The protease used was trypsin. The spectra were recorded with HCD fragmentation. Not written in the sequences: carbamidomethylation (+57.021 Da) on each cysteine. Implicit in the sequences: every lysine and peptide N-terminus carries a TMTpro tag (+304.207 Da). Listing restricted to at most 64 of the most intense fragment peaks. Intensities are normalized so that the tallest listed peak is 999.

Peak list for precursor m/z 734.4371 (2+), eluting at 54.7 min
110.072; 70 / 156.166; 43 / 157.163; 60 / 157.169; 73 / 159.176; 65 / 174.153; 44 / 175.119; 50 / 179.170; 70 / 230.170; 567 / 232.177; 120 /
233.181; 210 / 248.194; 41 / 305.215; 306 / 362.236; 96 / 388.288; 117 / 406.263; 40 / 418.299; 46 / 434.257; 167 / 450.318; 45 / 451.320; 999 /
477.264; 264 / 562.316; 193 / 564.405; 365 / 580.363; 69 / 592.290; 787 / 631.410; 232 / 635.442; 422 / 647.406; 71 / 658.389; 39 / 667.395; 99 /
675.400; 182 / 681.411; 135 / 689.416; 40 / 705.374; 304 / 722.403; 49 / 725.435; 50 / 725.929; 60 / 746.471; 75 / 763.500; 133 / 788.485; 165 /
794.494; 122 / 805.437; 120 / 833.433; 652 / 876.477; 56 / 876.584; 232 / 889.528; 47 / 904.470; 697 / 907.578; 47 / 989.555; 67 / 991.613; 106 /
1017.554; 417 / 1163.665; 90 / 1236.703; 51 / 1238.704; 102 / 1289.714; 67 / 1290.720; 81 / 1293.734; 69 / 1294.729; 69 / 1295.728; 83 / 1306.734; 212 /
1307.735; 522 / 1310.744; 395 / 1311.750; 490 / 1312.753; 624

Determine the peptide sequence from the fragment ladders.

Precursor at m/z 734.4371 and 2+, hence neutral mass 1466.860 Da.

y ions: C-terminus first, starting mass water plus a proton (19.018):
y1 451.320: +432.302 = K(+304.21)
y2 564.405: +113.085 = L/I
y3 635.442: +71.037 = A
y4 763.500: +128.058 = Q
y5 876.584: +113.084 = L/I
y6 991.613: +115.029 = D
MH+ exceeds the last y ion by 476.25, corresponding to possibly D + G, after taking off the terminal +304.21 (order not shown)

b fragments, read from the N-terminus, starting with one proton (1.007):
b1 362.236: +361.229 = G with the terminal +304.21
b2 477.264: +115.028 = D
b3 592.290: +115.026 = D
b4 705.374: +113.084 = L/I
b5 833.433: +128.059 = Q
b6 904.470: +71.037 = A
b7 1017.554: +113.084 = L/I
Beyond the last b ion, up to the whole peptide (MH+, less water): 432.30 = K(+304.21)

The matched peptide is GDDLQAIK, calculated mass 1466.859 Da. Telling L from I takes more than these masses.

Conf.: 99%
Labelled peaks:
305.22 whole tag
362.24 b1+
451.32 y1+
477.26 b2+
564.41 y2+
592.29 b3+
635.44 y3+
705.37 b4+
725.44 precursor-H2O++
725.93 precursor-NH3++
746.47 y4-NH3+
763.50 y4+
805.44 a5+
833.43 b5+
876.48 a6+
876.58 y5+
904.47 b6+
989.56 a7+
991.61 y6+
1017.55 b7+